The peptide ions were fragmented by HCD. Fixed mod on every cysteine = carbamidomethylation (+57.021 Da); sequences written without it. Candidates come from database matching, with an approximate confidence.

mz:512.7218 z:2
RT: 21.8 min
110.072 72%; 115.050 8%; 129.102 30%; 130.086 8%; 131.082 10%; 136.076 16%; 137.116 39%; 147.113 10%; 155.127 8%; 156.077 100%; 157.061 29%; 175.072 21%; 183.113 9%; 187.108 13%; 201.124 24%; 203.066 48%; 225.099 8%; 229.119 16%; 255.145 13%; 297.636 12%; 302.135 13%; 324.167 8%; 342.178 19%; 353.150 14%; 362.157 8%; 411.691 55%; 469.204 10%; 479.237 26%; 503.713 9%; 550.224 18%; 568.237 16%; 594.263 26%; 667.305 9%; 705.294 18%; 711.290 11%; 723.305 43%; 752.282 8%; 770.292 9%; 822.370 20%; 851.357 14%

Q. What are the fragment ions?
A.
110.072  immonium H
156.077  y1
175.072  a2
187.108  internal SV
201.124  internal VE-CO
203.066  b2
225.099  internal HS
229.119  internal VE
255.145  y2
297.636  y5 2+
302.135  b3
324.167  y3-H2O
342.178  y3
353.150  y6-H2O 2+
362.157  y6 2+
411.691  y7 2+
469.204  y8 2+
479.237  y4
503.713  prec-H2O 2+
594.263  y5
705.294  y6-H2O
723.305  y6
752.282  b7-H2O
770.292  b7
822.370  y7
851.357  b8-H2O

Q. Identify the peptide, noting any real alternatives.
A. {"SDVEDHSVH": 0.99}